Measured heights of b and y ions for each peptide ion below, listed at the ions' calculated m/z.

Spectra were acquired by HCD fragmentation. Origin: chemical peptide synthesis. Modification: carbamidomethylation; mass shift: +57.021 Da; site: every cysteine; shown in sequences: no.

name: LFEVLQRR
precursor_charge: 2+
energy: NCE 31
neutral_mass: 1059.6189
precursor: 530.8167
Mass  Abundance  annotation
175.119  100  y1+
336.219  71  y5++
261.160  60  b2+
390.202  44  b3+
474.275  40  y7++
886.515  31  b7+
800.474  20  y6+
572.363  18  y4+
400.741  16  y6++
489.271  13  b4+
671.431  11  y5+
286.685  7  y4++
459.279  7  y3+
947.542  7  y7+
331.220  4  y2+
//

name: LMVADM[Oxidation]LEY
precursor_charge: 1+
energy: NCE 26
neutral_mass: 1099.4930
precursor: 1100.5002
Mass  Abundance  annotation
919.426  100  b8+
677.300  96  b6+
790.384  89  b7+
856.376  33  y7+
530.264  25  b5+
571.243  22  y4+
757.307  18  y6+
686.270  15  y5+
344.200  14  b3+
245.132  12  b2+
424.208  9  y3+
415.237  8  b4+
987.416  4  y8+
311.124  3  y2+
//

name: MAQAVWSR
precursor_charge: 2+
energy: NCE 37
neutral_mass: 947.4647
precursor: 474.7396
Mass  Abundance  annotation
618.336  100  y5+
746.394  64  y6+
448.230  62  y3+
547.299  55  y4+
817.432  51  y7+
175.119  35  y1+
262.151  24  y2+
203.085  20  b2+
331.143  16  b3+
402.181  5  b4+
274.153  1  y4++
//

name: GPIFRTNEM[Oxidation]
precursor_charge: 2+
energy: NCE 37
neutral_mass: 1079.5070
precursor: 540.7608
Mass  Abundance  annotation
155.081  100  b2+
166.053  73  y1+
813.356  67  y6+
926.440  30  y7+
915.468  19  b8+
786.426  18  b7+
666.288  15  y5+
571.335  11  b5+
268.166  10  b3+
672.383  6  b6+
295.096  3  y2+
//

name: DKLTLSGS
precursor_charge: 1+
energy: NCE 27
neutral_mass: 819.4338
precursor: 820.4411
Mass  Abundance  annotation
571.345  100  b5+
715.398  63  b7+
658.377  54  b6+
458.261  38  b4+
577.319  28  y6+
464.235  27  y5+
357.213  19  b3+
244.129  11  b2+
250.103  9  y3+
//

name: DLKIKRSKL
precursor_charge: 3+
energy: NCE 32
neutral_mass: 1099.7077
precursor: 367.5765
Mass  Abundance  annotation
631.425  100  y5+
436.806  80  y7++
744.509  51  y6+
372.758  37  y6++
316.216  15  y5++
503.330  15  y4+
132.102  11  y1+
493.348  9  y8++
485.314  7  b8++
754.493  7  b6+
252.169  6  y4++
377.750  5  b6++
229.118  4  b2+
260.197  2  y2+
347.229  2  y3+
470.297  2  b4+
872.604  2  y7+
//

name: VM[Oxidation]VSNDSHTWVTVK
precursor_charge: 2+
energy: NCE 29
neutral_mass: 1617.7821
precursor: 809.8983
Mass  Abundance  annotation
247.111  100  b2+
1273.617  56  y11+
347.229  43  y3+
1372.686  42  y12+
686.846  31  y12++
147.113  28  y1+
346.180  23  b3+
246.181  22  y2+
637.312  22  y11++
760.364  19  y13++
1186.585  19  y10+
733.424  18  y6+
957.515  18  y8+
446.297  17  y4+
632.377  15  y5+
1072.542  15  y9+
1272.568  10  b11+
870.483  9  y7+
1173.499  9  b10+
433.212  7  b4+
886.372  6  b8+
987.420  6  b9+
662.281  5  b6+
593.796  4  y10++
536.775  3  y9++
//

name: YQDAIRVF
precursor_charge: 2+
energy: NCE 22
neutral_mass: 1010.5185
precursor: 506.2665
Mass  Abundance  annotation
720.404  100  y6+
292.129  45  b2+
605.377  13  y5+
166.086  12  y1+
407.156  10  b3+
421.256  9  y3+
534.340  9  y4+
424.735  8  y7++
848.462  7  y7+
423.727  6  b7++
846.447  6  b7+
478.193  4  b4+
374.193  3  b6++
747.378  3  b6+
265.155  2  y2+
591.277  2  b5+
//